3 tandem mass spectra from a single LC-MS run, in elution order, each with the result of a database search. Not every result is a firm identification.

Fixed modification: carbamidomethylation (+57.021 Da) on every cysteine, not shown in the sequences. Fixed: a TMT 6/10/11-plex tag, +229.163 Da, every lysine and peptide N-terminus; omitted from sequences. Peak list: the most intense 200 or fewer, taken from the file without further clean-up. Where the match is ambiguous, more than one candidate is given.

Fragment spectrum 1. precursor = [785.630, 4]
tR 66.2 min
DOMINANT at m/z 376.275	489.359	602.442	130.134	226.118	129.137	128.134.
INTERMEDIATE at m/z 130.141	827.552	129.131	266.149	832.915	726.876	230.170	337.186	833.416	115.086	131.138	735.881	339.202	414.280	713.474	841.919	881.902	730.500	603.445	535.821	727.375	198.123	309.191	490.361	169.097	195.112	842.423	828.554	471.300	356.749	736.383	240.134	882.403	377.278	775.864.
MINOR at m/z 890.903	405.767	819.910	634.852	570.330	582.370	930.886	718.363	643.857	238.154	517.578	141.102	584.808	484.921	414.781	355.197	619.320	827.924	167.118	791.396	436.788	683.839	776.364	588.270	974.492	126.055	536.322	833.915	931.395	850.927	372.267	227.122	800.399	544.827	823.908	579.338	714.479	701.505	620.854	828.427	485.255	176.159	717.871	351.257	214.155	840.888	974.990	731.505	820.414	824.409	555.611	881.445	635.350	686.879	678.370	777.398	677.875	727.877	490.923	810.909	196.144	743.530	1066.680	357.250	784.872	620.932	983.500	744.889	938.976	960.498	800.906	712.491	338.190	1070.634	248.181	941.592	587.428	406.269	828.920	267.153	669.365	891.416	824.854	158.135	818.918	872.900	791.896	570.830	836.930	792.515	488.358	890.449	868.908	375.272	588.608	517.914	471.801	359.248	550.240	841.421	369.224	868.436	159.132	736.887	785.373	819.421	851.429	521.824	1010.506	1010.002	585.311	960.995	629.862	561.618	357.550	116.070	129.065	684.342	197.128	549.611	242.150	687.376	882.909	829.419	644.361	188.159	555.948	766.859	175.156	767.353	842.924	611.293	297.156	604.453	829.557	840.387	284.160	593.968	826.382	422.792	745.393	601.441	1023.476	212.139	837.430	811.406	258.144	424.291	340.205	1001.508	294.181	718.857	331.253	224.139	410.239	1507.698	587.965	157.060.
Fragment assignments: 376.275 -> y1 +K | 489.359 -> y2 +I | 602.442 -> y3 +L | 730.500 -> y4 +Q | 827.552 -> y5 +P | 414.280 -> y5++ | 1066.680 -> y8 +PAA | 582.370 -> y9++ +P | 587.428 -> b1 +K | 743.530 -> b2 +R | 372.267 -> b2++ | 436.788 -> b3++ +E | 584.808 -> b5++ +S(+79.97)E | 359.248 -> y1-NH3 | 712.491 -> y4-H2O | 713.474 -> y4-NH3 | 405.767 -> y5-NH3++ | 941.592 -> b4-H3PO4 | 471.300 -> b4-H3PO4++ | 1070.634 -> b5-H3PO4 | 535.821 -> b5-H3PO4++ | 619.320 -> b6-H3PO4++ | 683.839 -> b7-H3PO4++ | 824.854 -> b9-H3PO4++ | 240.134 -> internal PAA | 266.149 -> internal PPA | 297.156 -> internal APQ | 337.186 -> internal PPAA | 339.202 -> internal PQL | 410.239 -> internal APQL | 230.170 -> intact tag | 128.134 -> reporter | 129.131 -> reporter | 129.137 -> reporter | 130.134 -> reporter | 130.141 -> reporter | 131.138 -> reporter | 267.153 -> internal PPA isotope | 338.190 -> internal PPAA isotope | 340.205 -> internal PQL isotope | 377.278 -> y1 isotope | 406.269 -> y5-NH3++ isotope | 414.781 -> y5++ isotope | 471.801 -> b4-H3PO4++ isotope | 490.361 -> y2 isotope | 536.322 -> b5-H3PO4++ isotope | 585.311 -> b5++ isotope | 603.445 -> y3 isotope | 604.453 -> y3 2nd isotope | 684.342 -> b7-H3PO4++ isotope | 714.479 -> y4-NH3 isotope | 731.505 -> y4 isotope | 828.554 -> y5 isotope | 829.557 -> y5 2nd isotope
Possible sequences:
* KRES(+79.97)ES(+79.97)ES(+79.97)DETPPAAPQLIK	60%
* KRES(+79.97)ESES(+79.97)DET(+79.97)PPAAPQLIK	25%
* KRES(+79.97)ES(+79.97)ESDET(+79.97)PPAAPQLIK	15%
The doubt is over which residue is modified.

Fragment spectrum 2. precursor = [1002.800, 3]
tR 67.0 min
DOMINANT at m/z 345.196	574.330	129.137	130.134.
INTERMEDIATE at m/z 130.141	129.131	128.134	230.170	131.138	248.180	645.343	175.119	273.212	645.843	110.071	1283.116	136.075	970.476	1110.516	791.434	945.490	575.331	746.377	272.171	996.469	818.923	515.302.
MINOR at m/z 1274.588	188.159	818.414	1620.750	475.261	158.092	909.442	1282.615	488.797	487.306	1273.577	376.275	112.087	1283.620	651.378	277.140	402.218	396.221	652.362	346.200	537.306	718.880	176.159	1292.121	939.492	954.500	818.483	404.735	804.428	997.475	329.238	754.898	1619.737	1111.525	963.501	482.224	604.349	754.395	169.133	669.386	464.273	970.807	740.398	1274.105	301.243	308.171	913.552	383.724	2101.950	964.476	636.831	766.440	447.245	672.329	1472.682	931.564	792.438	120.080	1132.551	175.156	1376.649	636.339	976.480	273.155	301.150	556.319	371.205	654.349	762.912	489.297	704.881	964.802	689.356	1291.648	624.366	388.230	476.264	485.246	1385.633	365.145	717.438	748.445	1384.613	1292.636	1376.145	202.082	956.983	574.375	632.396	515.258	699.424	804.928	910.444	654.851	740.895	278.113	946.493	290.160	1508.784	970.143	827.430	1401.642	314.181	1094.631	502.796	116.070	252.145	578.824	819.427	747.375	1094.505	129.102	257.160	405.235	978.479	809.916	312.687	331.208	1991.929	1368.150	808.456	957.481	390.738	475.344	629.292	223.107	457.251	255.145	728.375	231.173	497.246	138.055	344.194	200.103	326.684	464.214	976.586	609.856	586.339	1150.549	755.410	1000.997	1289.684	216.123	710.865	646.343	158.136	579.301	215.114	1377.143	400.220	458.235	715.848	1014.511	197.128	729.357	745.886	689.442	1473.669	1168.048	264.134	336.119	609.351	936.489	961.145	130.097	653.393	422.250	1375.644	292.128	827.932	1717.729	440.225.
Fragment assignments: 175.119 -> y1 +R | 331.208 -> y3 +GV | 388.230 -> y4 +G | 475.261 -> y5 +S | 574.330 -> y6 +V | 689.356 -> y7 +D | 746.377 -> y8 +G | 909.442 -> y9 +Y | 996.469 -> y10 +S | 1110.516 -> y11 +N | 1273.577 -> y12 +Y | 1401.642 -> y13 +Q | 1472.682 -> y14 +A | 1619.737 -> y15 +F | 345.196 -> b1 +N(+0.98) | 402.218 -> b2 +G | 515.302 -> b3 +L | 652.362 -> b4 +H | 326.684 -> b4++ | 808.456 -> b5 +R | 404.735 -> b5++ | 502.796 -> b7++ +PV | 158.092 -> y1-NH3 | 257.160 -> y2-NH3 | 314.181 -> y3-NH3 | 371.205 -> y4-NH3 | 457.251 -> y5-H2O | 458.235 -> y5-NH3 | 556.319 -> y6-H2O | 672.329 -> y7-NH3 | 729.357 -> y8-NH3 | 1384.613 -> y13-NH3 | 1717.729 -> y16-NH3 | 1282.615 -> y24-H3PO4++ | 791.434 -> b5-NH3 | 396.221 -> b5-NH3++ | 537.306 -> b8-H3PO4++ | 1289.684 -> b10-H3PO4 | 645.343 -> b10-H3PO4++ | 718.880 -> b11-H3PO4++ | 754.395 -> b12-H3PO4++ | 956.983 -> b15-H3PO4++ | 1168.048 -> b19-H3PO4++ | 487.306 -> a3 | 624.366 -> a4 | 970.143 -> prec-H3PO4+++ | 169.133 -> internal PV-CO | 197.128 -> internal PV | 200.103 -> internal AQ | 202.082 -> internal NS | 264.134 -> internal QY-CO | 278.113 -> internal YN | 292.128 -> internal QY | 301.150 -> internal VSGG | 308.171 -> internal GLH | 336.119 -> internal YGD | 365.145 -> internal YNS | 464.273 -> internal GLHR | 110.071 -> immonium H | 112.087 -> immonium R-NH3 | 120.080 -> immonium F | 136.075 -> immonium Y | 230.170 -> intact tag | 128.134 -> reporter | 129.131 -> reporter | 129.137 -> reporter | 130.134 -> reporter | 130.141 -> reporter | 131.138 -> reporter | 231.173 -> intact tag isotope | 346.200 -> b1 isotope | 405.235 -> b5++ isotope | 476.264 -> y5 isotope | 575.331 -> y6 isotope | 645.843 -> b10-H3PO4++ isotope | 646.343 -> b10-H3PO4++ 2nd isotope | 747.375 -> y8 isotope | 754.898 -> b12-H3PO4++ isotope | 792.438 -> b5-NH3 isotope | 910.444 -> y9 isotope | 957.481 -> b15-H3PO4++ isotope | 997.475 -> y10 isotope | 1111.525 -> y11 isotope | 1274.588 -> y12 isotope | 1283.116 -> y24-H3PO4++ isotope | 1283.620 -> y24-H3PO4++ 2nd isotope | 1620.750 -> y15 isotope
Possible sequences:
* N(+0.98)GLHRPVS(+79.97)TDFAQYNSYGDVSGGVR	90%
Molecular formula: C124[13C]4H194N36[15N]O45P | Backbone bonds with an ion: 20 of 24

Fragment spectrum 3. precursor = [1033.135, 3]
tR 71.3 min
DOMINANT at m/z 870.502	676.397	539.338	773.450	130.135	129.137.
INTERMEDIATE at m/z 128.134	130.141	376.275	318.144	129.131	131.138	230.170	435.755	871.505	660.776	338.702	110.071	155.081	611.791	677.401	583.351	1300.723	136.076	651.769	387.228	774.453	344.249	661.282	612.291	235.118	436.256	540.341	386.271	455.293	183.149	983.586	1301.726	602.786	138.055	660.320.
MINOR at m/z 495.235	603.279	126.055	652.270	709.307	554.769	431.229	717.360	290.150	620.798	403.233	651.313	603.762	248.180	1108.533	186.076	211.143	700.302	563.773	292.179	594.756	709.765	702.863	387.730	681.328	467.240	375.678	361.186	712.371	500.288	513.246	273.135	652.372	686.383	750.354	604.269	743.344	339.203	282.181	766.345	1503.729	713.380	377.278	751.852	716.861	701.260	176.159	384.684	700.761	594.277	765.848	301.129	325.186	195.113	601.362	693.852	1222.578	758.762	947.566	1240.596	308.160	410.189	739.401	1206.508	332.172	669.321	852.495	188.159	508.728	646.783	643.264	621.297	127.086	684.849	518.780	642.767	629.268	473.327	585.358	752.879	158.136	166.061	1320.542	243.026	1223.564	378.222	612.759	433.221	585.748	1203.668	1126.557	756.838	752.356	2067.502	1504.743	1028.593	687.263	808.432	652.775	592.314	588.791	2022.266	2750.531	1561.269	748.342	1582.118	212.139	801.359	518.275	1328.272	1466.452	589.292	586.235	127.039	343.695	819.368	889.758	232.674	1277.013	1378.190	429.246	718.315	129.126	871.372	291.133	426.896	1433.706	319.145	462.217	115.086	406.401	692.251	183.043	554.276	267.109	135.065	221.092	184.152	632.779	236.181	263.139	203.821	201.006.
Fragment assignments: 376.275 -> y1 +K | 539.338 -> y2 +Y | 676.397 -> y3 +H | 338.702 -> y3++ | 773.450 -> y4 +P | 387.228 -> y4++ | 870.502 -> y5 +P | 435.755 -> y5++ | 983.586 -> y6 +L | 1203.668 -> y8 +GY | 1300.723 -> y9 +P | 686.383 -> y10++ +A | 386.271 -> b1 +R | 681.328 -> b3 +S(+79.97)Q | 758.762 -> b10++ | 455.293 -> b2-H3PO4 | 583.351 -> b3-H3PO4 | 292.179 -> b3-H3PO4++ | 750.354 -> b4-H3PO4 | 375.678 -> b4-H3PO4++ | 709.765 -> b10-H3PO4++ | 127.086 -> internal PG-CO | 155.081 -> internal PG | 183.149 -> internal PL-CO | 195.113 -> internal PP | 211.143 -> internal PL | 221.092 -> internal GY | 235.118 -> internal PH | 273.135 -> internal HY-CO | 282.181 -> internal PLA | 301.129 -> internal HY | 318.144 -> internal PGY | 325.186 -> internal NPL | 332.172 -> internal PPH | 339.203 -> internal LAPG | 431.229 -> internal PGYL | 436.256 -> internal PLAPG | 495.235 -> internal PPHY | 110.071 -> immonium H | 136.076 -> immonium Y | 230.170 -> intact tag | 128.134 -> reporter | 129.126 -> reporter | 129.131 -> reporter | 129.137 -> reporter | 130.135 -> reporter | 130.141 -> reporter | 131.138 -> reporter | 184.152 -> internal PL-CO isotope | 319.145 -> internal PGY isotope | 377.278 -> y1 isotope | 387.730 -> y4++ isotope | 540.341 -> y2 isotope | 677.401 -> y3 isotope | 774.453 -> y4 isotope | 871.505 -> y5 isotope | 1301.726 -> y9 isotope
Possible sequences:
* RS(+79.97)QS(+79.97)S(+79.97)SQGDNPLAPGYLPPHYK	45%
* RS(+79.97)QS(+79.97)SS(+79.97)QGDNPLAPGYLPPHYK	45%
* RS(+79.97)QSS(+79.97)S(+79.97)QGDNPLAPGYLPPHYK	10%
The doubt is over which residue is modified.

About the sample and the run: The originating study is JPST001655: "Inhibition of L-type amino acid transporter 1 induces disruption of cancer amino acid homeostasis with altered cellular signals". Organism(s): Homo sapiens. Recorded for this sample: material: biliary tract cancer cells; strain: KKU-213; time: 30 min; extract: Fe(III)-IMAC phosphopeptide enrichment. For digestion, trypsin was used. Instrument | Q Exactive.